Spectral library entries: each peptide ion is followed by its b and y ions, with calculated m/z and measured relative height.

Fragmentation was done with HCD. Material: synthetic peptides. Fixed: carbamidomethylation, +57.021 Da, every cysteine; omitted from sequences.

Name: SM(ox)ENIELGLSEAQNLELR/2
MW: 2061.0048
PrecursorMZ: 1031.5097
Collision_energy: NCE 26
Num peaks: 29
175.119 100 y1
235.075 110 b2
288.203 150 y2
364.117 80 b3
417.246 190 y3
478.160 220 b4
530.330 80 y4
591.244 420 b5
644.373 150 y5
720.287 250 b6
772.431 150 y6
833.371 260 b7
843.468 240 y7
890.392 120 b8
914.476 20 y16^2
972.511 250 y8
1003.477 220 b9
1059.543 709 y9
1090.509 60 b10
1172.627 200 y10
1219.551 30 b11
1229.648 999 y11
1290.588 40 b12
1342.733 420 y12
1418.647 20 b13
1471.775 380 y13
1584.859 40 y14
1645.774 10 b15
1698.902 30 y15

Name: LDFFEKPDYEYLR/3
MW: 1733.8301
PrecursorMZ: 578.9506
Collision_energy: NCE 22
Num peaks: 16
175.119 10 y1
229.118 559 b2
372.190 10 y5^2
376.187 100 b3
451.266 50 y3
478.230 50 y7^2
523.255 10 b4
542.277 90 y8^2
580.309 30 y4
606.798 240 y9^2
652.298 10 b5
680.333 420 y10^2
743.372 20 y5
753.867 999 y11^2
811.380 370 y12^2
955.452 50 y7

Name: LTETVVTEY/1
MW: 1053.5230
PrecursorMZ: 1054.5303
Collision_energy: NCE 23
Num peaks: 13
215.139 22 b2
311.124 45 y2
344.182 45 b3
412.171 90 y3
445.229 213 b4
511.240 191 y4
544.298 977 b5
610.308 123 y5
643.366 999 b6
711.356 79 y6
744.414 393 b7
840.399 34 y7
873.456 517 b8

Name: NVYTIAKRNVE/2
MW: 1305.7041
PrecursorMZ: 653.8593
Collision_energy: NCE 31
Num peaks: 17
214.119 619 b2
377.182 180 b3
415.248 80 y7^2
465.772 190 y8^2
473.777 40 b8^2
478.230 110 b4
517.273 150 y4
530.799 30 b9^2
547.304 679 y9^2
580.333 70 b10^2
596.838 130 y10^2
645.368 430 y5
716.405 659 y6
829.489 470 y7
930.537 819 y8
946.547 90 b8
1093.600 999 y9

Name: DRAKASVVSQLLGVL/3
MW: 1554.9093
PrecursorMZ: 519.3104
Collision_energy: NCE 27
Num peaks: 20
132.102 789 y1
231.170 140 y2
272.135 30 b2
288.192 60 y3
315.172 30 b6^2
343.172 20 b3
401.276 30 y4
414.240 20 b8^2
471.267 20 b4
521.786 350 b10^2
542.305 50 b5
578.328 859 b11^2
629.337 10 b6
634.870 180 b12^2
663.380 999 b13^2
712.915 210 b14^2
728.405 40 b7
827.473 50 b8
1042.564 10 b10
1325.754 20 b13